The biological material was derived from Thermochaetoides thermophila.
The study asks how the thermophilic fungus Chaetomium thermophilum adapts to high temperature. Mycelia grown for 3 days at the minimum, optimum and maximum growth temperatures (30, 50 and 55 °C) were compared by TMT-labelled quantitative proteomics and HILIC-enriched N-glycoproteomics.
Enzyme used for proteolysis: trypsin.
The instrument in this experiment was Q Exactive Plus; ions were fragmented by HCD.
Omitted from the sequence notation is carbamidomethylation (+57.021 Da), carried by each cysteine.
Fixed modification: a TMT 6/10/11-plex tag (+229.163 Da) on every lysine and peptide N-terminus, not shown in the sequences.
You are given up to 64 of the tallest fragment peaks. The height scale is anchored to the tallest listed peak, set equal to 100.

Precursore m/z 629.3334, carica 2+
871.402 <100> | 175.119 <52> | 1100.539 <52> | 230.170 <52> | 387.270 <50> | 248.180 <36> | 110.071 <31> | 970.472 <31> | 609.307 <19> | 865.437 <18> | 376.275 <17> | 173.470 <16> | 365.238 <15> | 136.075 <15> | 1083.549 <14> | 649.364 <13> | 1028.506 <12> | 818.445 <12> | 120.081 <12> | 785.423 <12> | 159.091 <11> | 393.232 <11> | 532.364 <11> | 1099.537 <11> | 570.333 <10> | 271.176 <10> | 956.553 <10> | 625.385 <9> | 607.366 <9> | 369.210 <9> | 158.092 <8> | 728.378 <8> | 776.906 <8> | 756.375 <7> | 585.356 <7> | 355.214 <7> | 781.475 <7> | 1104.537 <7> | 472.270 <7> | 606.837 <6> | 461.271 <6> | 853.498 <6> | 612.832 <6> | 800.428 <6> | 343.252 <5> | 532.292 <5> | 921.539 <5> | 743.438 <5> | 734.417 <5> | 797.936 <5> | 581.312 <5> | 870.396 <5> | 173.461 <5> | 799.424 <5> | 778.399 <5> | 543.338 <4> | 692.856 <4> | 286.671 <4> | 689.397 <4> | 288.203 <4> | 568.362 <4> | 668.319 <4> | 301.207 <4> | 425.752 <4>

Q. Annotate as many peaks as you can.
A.
y1 +R 175.119
y2 +L 288.203
y3 +V 387.270
y5 +FD 649.364
y7 +SE 865.437
b1 +Y 393.232
b3 +SE 609.307
b4 +F 756.375
b5 +D 871.402
b6 +V 970.472
b7 +L 1083.549
y1-NH3 158.092
y2-NH3 271.176
a1 365.238
a3 581.312
a4 728.378
F immonium 120.081
Y immonium 136.075
whole tag 230.170

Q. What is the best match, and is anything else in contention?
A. YSEFDVLR
Probability: 0.99